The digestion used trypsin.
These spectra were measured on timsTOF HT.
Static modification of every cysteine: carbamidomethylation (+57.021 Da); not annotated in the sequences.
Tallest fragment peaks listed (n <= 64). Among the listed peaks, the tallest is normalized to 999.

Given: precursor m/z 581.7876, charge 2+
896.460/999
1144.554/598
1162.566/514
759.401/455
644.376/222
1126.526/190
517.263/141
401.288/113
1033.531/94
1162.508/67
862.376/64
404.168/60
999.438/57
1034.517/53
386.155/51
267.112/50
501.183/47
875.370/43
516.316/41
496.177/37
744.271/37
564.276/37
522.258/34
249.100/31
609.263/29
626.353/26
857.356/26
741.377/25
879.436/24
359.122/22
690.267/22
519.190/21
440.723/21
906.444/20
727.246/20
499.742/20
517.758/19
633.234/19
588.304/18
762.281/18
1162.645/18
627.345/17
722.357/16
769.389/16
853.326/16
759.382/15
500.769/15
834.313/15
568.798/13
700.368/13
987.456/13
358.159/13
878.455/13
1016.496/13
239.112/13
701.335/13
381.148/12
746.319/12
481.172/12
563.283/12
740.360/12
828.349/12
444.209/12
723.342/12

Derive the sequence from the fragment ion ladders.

Precursor (2+) at m/z 581.7876: neutral mass 1161.561 Da.

Take water plus a proton (19.018) as the start and read the y series from the C-terminus:
y? 401.288: +382.270 = a gap that this step does not resolve
y? 516.316: +115.028 = D
y? 644.376: +128.060 = Q
y? 759.401: +115.025 = D
y? 896.460: +137.059 = H
y? 1033.531: +137.071 = H
MH+ - last y ion: 129.04 = E

b ladder (N-terminus first), start = proton (1.007):
b2 267.112: +266.105 = a mass that would fit E + H
b3 404.168: +137.056 = H
b4 519.190: +115.022 = D
b6 762.281: +243.091 = a mass that would fit D + Q, or E + N, or G + W
b7 875.370: +113.089 = L/I
Delta mass, final b ion to full peptide (MH+ minus water): 269.19 = a mass that would fit L/I + R

Combined: EHHDQDL[gap 269.19]. These steps give only the mass of each gap. L is written for L/I.

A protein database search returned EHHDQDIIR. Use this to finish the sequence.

- IR: calculated 269.185, observed 269.19
The peptide's calculated mass is 1161.553 Da.

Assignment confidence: near certain, 99%
Labelled peaks: a2 239.11, b2-H2O 249.10, b2 267.11, internal-DQD 359.12, b3-H2O 386.16, y3 401.29, b3 404.17, internal-HDQD 496.18, b4-H2O 501.18, y4 516.32, y8++ 517.26, b4 519.19, y5-NH3 627.35, y5 644.38, b6-H2O 744.27, y6 759.40, b6 762.28, b7-H2O 857.36, b7 875.37, y7-H2O 878.46, y7-NH3 879.44, y7 896.46, y8-NH3 1016.50, y8 1033.53, precursor 1162.57